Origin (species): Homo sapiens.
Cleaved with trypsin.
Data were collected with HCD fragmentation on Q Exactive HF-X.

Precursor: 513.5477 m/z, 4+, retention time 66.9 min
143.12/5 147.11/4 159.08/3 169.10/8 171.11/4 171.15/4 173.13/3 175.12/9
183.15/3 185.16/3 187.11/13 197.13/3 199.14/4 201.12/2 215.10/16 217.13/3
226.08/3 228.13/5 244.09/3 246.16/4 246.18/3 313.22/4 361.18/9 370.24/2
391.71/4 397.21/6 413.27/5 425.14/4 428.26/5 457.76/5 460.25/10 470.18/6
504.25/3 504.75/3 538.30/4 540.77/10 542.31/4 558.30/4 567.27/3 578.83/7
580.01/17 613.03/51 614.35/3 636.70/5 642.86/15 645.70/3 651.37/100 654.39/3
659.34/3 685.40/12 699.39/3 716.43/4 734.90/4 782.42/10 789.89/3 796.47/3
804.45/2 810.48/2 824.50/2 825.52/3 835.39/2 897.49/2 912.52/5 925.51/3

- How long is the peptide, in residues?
  19 residues long.

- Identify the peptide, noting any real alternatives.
  1. VDVLRALGAEIVRTPTNAR, probability 99%

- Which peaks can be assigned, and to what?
  651.37 y18+++, 613.03 y17+++, 580.01 y16+++, 215.10 b2, 642.86 y12++, 187.11 a2, 175.12 y1, 578.83 y10++, 143.12 internal LG-CO, 457.76 y8++, 542.31 y15+++, 246.16 y2, 171.11 internal LG, 558.30 y5, 699.39 y13++, 654.39 b6, 659.34 y6, 614.35 y11++, 897.49 y8-NH3, 824.50 b8, 804.45 y15-NH3++

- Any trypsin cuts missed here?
  Uncut after R5 and R13; total 2.